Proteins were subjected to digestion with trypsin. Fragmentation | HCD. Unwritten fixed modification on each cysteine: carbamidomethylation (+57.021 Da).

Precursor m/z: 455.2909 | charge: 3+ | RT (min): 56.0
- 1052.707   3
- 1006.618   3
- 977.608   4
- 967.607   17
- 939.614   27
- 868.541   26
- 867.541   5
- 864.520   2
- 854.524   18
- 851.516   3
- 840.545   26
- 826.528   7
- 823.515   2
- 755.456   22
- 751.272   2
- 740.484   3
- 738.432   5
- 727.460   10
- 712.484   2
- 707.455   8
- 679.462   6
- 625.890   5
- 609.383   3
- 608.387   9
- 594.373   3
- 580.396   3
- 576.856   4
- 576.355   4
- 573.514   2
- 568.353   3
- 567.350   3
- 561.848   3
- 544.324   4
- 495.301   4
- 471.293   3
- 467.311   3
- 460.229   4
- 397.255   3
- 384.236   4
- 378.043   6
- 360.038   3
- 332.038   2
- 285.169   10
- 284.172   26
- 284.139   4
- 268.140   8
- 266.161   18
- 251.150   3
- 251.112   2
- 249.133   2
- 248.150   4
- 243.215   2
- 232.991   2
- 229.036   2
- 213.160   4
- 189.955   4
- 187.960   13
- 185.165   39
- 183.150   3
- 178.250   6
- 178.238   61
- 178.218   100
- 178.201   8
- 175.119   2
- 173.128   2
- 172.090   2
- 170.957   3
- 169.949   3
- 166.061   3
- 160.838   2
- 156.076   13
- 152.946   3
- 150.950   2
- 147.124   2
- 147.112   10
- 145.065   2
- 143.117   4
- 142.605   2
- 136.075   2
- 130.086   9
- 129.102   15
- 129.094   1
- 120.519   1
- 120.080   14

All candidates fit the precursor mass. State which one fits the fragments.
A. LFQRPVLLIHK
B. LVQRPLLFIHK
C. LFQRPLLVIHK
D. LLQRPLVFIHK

Best fit: B
b and y ions matched to peaks: 7 for A, 12 for B, 8 for C and 8 for D.

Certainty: 0.99
Identified fragments:
120.080,immonium F
129.102,y1-H2O
130.086,y1-NH3
147.112,y1
185.165,a2
213.160,b2
266.161,y2-H2O
284.172,y2
384.236,internal VQR
397.255,y3
471.293,internal PLLF
495.301,internal QRPL
544.324,y4
576.355,y9(2+)
576.856,y9(2+) M+1
594.373,b5
609.383,b10(2+)
625.890,y10(2+)
679.462,a6
707.455,b6
867.541,y7
939.614,a8
967.607,b8
1006.618,y8-NH3